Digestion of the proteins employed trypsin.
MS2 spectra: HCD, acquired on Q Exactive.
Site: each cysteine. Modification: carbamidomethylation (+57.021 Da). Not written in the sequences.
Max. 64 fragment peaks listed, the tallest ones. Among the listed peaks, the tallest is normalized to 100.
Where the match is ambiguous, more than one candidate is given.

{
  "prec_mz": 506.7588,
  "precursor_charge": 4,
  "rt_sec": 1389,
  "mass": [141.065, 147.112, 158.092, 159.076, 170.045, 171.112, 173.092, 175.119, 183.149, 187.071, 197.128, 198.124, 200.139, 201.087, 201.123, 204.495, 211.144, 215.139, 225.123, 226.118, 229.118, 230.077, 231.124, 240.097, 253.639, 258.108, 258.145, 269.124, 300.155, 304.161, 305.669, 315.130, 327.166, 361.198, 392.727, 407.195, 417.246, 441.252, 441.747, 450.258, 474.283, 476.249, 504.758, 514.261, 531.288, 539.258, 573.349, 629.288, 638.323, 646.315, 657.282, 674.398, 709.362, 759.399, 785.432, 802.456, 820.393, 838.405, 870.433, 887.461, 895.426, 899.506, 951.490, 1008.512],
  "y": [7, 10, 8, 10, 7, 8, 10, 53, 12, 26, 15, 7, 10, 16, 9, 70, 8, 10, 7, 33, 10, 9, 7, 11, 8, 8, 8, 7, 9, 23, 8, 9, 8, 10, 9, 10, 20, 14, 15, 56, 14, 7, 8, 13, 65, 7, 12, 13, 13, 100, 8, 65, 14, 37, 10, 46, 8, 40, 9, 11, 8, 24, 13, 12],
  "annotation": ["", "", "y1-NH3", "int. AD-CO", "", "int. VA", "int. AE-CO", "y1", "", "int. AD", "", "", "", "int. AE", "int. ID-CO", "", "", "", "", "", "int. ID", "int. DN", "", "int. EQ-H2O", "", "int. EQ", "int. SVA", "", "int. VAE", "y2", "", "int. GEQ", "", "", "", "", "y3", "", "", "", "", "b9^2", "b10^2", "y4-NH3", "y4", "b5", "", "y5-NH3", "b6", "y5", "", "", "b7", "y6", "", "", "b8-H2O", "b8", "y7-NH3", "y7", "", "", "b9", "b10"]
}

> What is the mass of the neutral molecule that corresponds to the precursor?
Mass (neutral) 2023.006 Da, computed as (m/z − 1.00728) × 4.

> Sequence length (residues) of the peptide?
Residue count: 18.

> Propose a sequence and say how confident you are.
KHADSVAELGEQIDNLQ(deam)R
Confidence: 99%

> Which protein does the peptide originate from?
Myosin-2 (Myh2, G3UW82), residues 1202 to 1219 (shared; other genes: 5).